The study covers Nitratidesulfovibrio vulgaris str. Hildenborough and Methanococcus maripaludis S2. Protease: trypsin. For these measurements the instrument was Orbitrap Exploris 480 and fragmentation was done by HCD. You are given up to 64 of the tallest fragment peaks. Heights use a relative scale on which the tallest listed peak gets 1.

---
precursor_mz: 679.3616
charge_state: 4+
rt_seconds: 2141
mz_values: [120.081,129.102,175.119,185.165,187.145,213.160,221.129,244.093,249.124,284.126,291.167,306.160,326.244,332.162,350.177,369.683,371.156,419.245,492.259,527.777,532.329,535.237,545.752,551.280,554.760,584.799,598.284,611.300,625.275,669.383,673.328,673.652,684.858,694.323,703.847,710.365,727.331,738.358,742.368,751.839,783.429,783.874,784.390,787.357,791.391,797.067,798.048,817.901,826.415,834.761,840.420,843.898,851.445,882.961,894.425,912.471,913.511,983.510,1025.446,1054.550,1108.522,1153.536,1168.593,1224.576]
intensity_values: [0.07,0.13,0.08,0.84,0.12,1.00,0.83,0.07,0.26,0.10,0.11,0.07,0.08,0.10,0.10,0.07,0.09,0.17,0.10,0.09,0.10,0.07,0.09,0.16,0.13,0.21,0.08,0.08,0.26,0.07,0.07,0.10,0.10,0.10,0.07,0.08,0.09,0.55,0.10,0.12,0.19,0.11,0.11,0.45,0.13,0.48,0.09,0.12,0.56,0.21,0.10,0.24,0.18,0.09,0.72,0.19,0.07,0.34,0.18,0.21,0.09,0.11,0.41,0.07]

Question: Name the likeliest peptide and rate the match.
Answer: IVIPFDHQIPADSINAAENHILMR [0.99]

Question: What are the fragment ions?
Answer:
175.119 → y1
306.160 → y2
419.245 → y3
532.329 → y4
669.383 → y5
783.429 → y6
912.471 → y7
983.510 → y8
492.259 → y8(2+)
1054.550 → y9
527.777 → y9(2+)
1168.593 → y10
584.799 → y10(2+)
684.858 → y12(2+)
742.368 → y13(2+)
826.415 → y15(2+)
551.280 → y15(3+)
882.961 → y16(2+)
797.067 → y21(3+)
834.761 → y22(3+)
213.160 → b2
326.244 → b3
817.901 → y15-NH3(2+)
185.165 → a2
244.093 → EN internal
284.126 → PAD internal
371.156 → PADS internal
598.284 → PADSIN internal
625.275 → PFDHQ internal
738.358 → PFDHQI internal
120.081 → F immonium
Further peaks fit a co-eluting peptide: TFTIADYAKLDFDEDSGK (3+, m/z 679.32): b2 249.124, y3 291.167, y5 535.237, y9 1025.446, y10 1153.536, y11 1224.576